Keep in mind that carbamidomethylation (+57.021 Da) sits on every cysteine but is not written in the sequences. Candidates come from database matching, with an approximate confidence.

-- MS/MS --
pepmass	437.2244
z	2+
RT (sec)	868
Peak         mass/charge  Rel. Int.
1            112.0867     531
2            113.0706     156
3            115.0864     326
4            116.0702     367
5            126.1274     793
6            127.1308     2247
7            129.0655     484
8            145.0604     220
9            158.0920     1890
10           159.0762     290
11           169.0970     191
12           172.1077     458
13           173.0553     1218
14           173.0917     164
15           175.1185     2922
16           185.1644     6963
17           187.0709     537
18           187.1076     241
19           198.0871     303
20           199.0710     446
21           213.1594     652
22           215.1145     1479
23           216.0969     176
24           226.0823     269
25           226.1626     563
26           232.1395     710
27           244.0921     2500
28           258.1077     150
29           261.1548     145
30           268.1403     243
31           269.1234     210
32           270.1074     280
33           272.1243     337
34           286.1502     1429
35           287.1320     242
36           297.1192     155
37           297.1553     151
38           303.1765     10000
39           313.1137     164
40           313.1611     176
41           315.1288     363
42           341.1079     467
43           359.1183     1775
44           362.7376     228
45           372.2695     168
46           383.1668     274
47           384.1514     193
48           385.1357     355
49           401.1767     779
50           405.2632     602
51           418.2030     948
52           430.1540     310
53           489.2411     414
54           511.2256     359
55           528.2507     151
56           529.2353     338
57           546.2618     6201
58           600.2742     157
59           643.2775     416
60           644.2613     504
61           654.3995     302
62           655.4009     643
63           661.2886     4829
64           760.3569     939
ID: LVDGADAGR - 0.99
Modified residues: none
Molecular formula: C35H60N12O14
Monoisotopic mass: 872.4352 Da
Precursor error: -1.1 ppm
Protein's organism: Actinosynnema pretiosum
Order not shown by the fragments: none
Fragment annotation:
imm R-NH3 112.09
int GA 129.07
int DG-CO 145.06
y1-NH3 158.09
int AD-CO 159.08
int DG 173.06
y1 175.12
a2 185.16
int AD 187.07
b2 213.16
y2-NH3 215.11
y2 232.14
int DGA 244.09
int ADA 258.11
int VDG 272.12
y3-NH3 286.15
y3 303.18
int GADA 315.13
int DGAD 359.12
y4-NH3 401.18
y4 418.20
y5 489.24
y6-H2O 528.25
y6-NH3 529.24
y6 546.26
y7-H2O 643.28
y7-NH3 644.26
y7 661.29
y8 760.36

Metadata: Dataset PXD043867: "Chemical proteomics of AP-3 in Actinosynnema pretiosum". The sample was sourced from Actinosynnema pretiosum. Conditions of this sample: strain: ATCC 31280; material: mycelium cell lysate; genotype: wild type; extract: photoaffinity probe pull-down, streptavidin enrichment; tmt mix: dead-YNE control probe (126) and QG-YNE AP-3 probe (127). The proteins were cleaved with trypsin. Note that the data were acquired on Orbitrap Fusion Lumos with HCD fragmentation.